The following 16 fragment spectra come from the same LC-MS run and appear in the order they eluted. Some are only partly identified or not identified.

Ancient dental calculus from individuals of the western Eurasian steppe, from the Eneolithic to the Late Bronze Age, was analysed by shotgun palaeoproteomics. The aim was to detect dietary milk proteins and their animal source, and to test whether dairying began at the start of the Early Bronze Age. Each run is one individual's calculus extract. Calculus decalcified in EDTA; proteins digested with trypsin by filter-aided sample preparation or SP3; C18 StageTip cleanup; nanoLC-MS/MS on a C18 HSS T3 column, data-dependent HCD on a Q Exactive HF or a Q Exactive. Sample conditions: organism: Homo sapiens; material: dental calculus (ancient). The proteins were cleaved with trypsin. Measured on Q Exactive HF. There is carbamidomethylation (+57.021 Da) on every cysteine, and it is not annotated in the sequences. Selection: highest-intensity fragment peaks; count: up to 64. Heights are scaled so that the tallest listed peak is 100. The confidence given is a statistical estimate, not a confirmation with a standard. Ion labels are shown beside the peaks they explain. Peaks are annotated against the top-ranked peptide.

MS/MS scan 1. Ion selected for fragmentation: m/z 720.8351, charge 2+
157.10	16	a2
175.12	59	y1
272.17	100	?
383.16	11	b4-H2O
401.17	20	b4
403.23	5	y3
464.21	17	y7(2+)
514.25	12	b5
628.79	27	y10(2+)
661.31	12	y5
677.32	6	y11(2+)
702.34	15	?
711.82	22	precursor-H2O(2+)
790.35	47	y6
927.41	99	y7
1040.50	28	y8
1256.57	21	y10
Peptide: SPSQ[Deamidated]LHEEQ[Deamidated]VER [98%]
Monoisotopic mass: 1439.6529 Da
Backbone bonds with an ion: 8 of 11
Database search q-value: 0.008

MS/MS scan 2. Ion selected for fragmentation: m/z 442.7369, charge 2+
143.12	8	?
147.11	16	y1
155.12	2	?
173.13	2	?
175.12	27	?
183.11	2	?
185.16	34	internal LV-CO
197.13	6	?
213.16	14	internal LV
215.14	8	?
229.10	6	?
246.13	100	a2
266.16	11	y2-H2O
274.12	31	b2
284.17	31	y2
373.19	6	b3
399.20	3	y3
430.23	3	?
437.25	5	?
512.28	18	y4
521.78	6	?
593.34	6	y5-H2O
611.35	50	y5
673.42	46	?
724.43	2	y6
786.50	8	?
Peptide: CLVIDHK [99%]
Monoisotopic mass: 883.4586 Da
Backbone bonds with an ion: 6 of 6

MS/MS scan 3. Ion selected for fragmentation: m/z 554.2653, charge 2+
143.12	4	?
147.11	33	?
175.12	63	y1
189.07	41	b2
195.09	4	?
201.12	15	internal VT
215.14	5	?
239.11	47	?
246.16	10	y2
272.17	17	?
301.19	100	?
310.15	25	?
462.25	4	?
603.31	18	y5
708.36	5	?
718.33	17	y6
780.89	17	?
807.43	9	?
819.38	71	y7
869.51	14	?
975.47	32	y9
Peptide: MGVTDEEVAR selected as M+1 [99%]
Monoisotopic mass: 1105.5074 Da
Backbone bonds with an ion: 7 of 9
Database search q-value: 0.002

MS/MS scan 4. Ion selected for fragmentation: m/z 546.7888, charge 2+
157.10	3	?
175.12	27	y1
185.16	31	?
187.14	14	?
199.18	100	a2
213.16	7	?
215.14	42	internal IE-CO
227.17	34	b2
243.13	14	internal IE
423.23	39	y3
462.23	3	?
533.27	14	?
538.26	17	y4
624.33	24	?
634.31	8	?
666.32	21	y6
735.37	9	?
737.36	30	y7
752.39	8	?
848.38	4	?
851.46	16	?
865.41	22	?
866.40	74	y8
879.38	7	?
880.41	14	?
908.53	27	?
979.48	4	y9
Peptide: LIEAGAN[Deamidated]TFR [95%]
Monoisotopic mass: 1091.5611 Da
Backbone bonds with an ion: 7 of 9
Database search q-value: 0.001

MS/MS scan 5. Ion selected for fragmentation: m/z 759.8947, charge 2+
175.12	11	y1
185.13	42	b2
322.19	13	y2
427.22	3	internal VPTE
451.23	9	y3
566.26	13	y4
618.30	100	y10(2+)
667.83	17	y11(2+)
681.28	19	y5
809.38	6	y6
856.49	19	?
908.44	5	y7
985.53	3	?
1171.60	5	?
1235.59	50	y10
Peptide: IAVPTEVKN[Deamidated]N[Deamidated]EFR [99%]
Monoisotopic mass: 1517.7726 Da
Backbone bonds with an ion: 9 of 12
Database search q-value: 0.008

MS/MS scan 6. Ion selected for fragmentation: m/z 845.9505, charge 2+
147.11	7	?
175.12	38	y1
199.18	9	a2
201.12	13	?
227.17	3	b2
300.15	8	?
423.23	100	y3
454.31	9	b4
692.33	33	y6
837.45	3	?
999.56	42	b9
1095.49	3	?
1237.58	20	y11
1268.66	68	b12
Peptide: IIARPYVGEPGN[Deamidated]FTR [90%]
Monoisotopic mass: 1689.8839 Da
Backbone bonds with an ion: 5 of 14
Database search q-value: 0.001

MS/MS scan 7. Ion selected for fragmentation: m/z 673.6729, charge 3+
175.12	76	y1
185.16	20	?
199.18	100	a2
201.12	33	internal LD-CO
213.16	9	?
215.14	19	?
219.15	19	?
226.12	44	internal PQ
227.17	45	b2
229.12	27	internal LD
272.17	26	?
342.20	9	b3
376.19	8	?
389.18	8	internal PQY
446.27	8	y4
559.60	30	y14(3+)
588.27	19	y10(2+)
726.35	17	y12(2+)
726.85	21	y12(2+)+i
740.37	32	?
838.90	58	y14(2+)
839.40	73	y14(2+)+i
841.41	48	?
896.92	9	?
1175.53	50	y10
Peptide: ILDPQYIGQEHYDTAVR selected as M+1 [90%]
Monoisotopic mass: 2016.9905 Da
Backbone bonds with an ion: 6 of 16
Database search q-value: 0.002

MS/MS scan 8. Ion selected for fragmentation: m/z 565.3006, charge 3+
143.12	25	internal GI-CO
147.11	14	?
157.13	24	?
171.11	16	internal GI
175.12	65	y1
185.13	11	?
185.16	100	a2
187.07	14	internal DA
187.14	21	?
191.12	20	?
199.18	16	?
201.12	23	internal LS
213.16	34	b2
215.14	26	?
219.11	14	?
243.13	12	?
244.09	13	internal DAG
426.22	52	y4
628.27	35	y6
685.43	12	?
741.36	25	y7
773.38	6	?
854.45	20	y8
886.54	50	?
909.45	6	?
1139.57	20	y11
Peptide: LVDAGVDGILLSN[Deamidated]HGGR [90%]
Monoisotopic mass: 1692.8795 Da
Backbone bonds with an ion: 7 of 16
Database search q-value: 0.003

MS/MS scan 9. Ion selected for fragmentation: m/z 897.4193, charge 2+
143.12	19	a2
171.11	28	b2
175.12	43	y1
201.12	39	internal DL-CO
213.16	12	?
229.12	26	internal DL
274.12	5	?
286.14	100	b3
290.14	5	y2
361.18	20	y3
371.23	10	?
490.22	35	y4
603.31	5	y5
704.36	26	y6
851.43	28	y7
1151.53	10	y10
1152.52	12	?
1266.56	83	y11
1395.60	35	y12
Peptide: AVDLEN[Deamidated]GNEFTIEADR [65%]; or AVDLENGN[Deamidated]EFTIEADR [35%]
The doubt is over which residue is modified.

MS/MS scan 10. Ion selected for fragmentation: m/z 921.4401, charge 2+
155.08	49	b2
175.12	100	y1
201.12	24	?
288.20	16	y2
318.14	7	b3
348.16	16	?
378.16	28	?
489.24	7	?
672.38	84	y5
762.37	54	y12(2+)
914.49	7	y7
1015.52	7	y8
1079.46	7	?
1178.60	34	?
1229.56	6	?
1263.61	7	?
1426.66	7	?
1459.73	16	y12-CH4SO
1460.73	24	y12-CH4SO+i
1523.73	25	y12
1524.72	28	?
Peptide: GPYPTM[Oxidation]YTNQPWTIR selected as M+1 [99%]
Monoisotopic mass: 1839.8614 Da
Backbone bonds with an ion: 7 of 14
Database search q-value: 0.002

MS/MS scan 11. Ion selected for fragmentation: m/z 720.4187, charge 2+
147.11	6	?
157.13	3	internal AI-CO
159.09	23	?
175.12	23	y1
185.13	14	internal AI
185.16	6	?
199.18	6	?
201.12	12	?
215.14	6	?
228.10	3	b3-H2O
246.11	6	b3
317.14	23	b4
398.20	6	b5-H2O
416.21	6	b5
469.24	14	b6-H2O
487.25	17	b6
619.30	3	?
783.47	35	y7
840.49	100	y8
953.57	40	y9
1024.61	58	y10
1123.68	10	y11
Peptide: TSGAVAIGPVLQ[Deamidated]GLR [90%]
Monoisotopic mass: 1438.8144 Da
Backbone bonds with an ion: 7 of 14
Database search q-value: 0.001

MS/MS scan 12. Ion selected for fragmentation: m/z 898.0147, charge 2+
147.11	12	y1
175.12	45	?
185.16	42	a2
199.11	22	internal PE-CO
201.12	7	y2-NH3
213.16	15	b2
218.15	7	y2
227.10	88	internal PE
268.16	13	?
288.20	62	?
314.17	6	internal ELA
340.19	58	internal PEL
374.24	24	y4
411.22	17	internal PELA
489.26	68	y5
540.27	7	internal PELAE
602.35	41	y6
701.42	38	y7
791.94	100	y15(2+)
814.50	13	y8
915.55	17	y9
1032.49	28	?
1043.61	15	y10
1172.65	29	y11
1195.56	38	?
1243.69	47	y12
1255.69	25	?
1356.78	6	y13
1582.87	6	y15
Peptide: LVPELAEQTIVLN[Deamidated]GVAK [99%]
Monoisotopic mass: 1794.0139 Da
Backbone bonds with an ion: 13 of 16
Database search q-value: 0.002

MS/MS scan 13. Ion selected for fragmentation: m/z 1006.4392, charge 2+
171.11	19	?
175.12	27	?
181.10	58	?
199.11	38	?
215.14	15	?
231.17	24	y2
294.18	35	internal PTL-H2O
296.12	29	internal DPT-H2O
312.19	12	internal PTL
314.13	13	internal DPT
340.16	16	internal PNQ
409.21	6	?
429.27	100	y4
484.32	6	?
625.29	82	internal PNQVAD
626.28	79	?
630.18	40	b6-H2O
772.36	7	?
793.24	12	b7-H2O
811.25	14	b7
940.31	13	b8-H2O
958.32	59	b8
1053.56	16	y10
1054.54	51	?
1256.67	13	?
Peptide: EGGCEDYFPNQVADPTLV selected as M+1 [35%]; or EGGCEDYFPN[Deamidated]QVADPTLV [15%]
The extra dalton could be deamidation or an isotope peak.

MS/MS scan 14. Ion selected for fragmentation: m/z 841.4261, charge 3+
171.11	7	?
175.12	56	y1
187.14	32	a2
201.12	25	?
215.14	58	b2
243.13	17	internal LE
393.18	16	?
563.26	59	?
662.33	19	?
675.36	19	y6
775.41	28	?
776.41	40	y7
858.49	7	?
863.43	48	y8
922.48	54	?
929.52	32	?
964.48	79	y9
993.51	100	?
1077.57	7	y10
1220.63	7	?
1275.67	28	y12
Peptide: TLLETTAQMAADPTLTSTAQAMVR selected as M+1 [90%]
Monoisotopic mass: 2520.2564 Da
Backbone bonds with an ion: 8 of 23
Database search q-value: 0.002

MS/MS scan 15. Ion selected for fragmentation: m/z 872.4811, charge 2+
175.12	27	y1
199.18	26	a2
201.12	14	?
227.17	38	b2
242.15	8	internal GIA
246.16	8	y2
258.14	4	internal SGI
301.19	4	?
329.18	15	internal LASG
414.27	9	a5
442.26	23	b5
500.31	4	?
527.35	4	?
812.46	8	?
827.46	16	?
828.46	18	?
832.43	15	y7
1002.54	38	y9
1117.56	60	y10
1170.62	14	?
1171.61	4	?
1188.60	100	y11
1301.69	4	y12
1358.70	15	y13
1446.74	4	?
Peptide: LLASGIADGLATWVEAR selected as M+1 [99%]
Monoisotopic mass: 1741.9363 Da
Backbone bonds with an ion: 9 of 16
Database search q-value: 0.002

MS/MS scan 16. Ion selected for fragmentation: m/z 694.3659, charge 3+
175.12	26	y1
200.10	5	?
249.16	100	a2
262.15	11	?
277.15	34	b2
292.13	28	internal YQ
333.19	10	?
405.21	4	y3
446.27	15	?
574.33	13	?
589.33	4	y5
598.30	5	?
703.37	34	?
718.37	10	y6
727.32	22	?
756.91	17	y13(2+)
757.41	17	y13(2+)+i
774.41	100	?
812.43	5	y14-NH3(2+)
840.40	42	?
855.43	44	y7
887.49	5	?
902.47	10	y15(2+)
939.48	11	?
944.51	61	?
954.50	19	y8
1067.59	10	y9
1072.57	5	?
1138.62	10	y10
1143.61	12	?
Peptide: YLYQLNFALVHEALTER selected as M+1 [98%]
Monoisotopic mass: 2079.0789 Da
Backbone bonds with an ion: 10 of 16
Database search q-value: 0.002